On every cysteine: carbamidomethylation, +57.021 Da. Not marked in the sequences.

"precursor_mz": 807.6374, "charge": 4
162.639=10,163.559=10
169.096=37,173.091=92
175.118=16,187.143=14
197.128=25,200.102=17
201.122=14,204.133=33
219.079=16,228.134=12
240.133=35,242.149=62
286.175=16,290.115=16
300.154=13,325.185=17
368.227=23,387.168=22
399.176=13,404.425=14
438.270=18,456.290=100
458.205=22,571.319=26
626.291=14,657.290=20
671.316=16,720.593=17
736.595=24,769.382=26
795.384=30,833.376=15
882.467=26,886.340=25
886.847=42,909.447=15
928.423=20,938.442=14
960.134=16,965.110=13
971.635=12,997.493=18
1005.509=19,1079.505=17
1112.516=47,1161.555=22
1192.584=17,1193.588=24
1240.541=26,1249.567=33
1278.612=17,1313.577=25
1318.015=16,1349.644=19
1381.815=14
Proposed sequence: TALPAAM[Oxidation]AVEVFHNFSLVHDDIM[Oxidation]DDAPLR
Confidence: high, 90%
Modified residues: oxidation on M7 and oxidation on M23
Chemical formula: C142H219N37O45S2
Theoretical neutral mass: 3226.5427 Da
Error: -6.9 ppm
Matched intensity: 46%
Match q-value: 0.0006
Source protein: Polyprenyl synthetase (Fjoh_1263, A5FKH2)
Ions assigned: [(173.091, "b_2"), (175.118, "y_1"), (240.133, "internal PAA"), (286.175, "b_3"), (290.115, "internal AAM[Oxidation]"), (300.154, "internal AVE"), (368.227, "y_3-NH3"), (387.168, "internal PAAM[Oxidation]"), (399.176, "internal FHN"), (456.290, "y_4"), (458.205, "internal PAAM[Oxidation]A"), (571.319, "y_5"), (657.290, "y_11 2+"), (769.382, "y_7-CH4SO"), (833.376, "y_7"), (882.467, "y_8-CH4SO"), (928.423, "y_16-H2O 2+"), (997.493, "y_9-CH4SO"), (1079.505, "y_18 2+"), (1112.516, "y_10-CH4SO"), (1278.612, "y_22 2+"), (1313.577, "y_11")]

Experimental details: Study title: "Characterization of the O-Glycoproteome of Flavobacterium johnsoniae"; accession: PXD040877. The material is from Flavobacterium johnsoniae UW101. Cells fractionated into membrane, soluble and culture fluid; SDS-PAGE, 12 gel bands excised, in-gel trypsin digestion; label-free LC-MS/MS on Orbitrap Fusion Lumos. Conditions of this sample: strain: UW101; material: soluble fraction; extract: SDS-PAGE gel bands, trypsin digest. For digestion, trypsin was used. Note that the instrument was Orbitrap Fusion Lumos.